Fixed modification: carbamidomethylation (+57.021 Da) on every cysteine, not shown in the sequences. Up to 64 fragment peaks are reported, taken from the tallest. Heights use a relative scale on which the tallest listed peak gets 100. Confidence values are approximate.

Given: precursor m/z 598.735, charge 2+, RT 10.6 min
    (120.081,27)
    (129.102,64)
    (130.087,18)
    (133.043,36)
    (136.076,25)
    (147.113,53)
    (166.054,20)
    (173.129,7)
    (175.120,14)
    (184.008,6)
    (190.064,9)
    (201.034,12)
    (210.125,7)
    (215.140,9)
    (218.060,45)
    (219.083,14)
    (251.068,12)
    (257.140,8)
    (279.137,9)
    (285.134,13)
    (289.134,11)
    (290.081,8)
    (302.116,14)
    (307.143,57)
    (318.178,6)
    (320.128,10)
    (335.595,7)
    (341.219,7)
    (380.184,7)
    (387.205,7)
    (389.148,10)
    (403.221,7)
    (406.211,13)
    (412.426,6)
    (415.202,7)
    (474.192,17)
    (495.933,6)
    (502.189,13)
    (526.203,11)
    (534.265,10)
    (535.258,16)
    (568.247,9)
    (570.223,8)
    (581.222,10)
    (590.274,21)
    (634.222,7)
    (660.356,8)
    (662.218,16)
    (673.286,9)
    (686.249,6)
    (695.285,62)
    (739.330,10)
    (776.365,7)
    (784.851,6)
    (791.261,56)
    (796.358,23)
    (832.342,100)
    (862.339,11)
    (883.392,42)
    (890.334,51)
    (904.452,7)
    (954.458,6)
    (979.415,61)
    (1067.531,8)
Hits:
1. GCFHCEVCK (prob. 99%)
From protein: Isoform 2 of Nebulette (NEBL, O76041-2)
Peaks accounted for: y6 (832.342), y1-H2O (129.102), y5 (695.285), y7 (979.415), y2 (307.143), b6 (791.261), y1 (147.113), b7 (890.334), b2 (218.060), Imm-C(cam) (133.043), Imm-F (120.081), y1-NH3 (130.087), a4 (474.192), y4 (535.258), b5 (662.218), internal-FH (285.134), b4 (502.189), y3 (406.211), a7 (862.339), y2-H2O (289.134), internal-CEV (389.148), a2 (190.064), y8^2 (570.223), internal-CE (290.081), internal-FH-CO (257.140), a5 (634.222)

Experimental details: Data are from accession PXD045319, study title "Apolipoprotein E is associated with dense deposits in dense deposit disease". This one is from Homo sapiens. Sample details: material: laser-microdissected glomeruli (FFPE kidney biopsy). Proteins were cut into peptides with trypsin.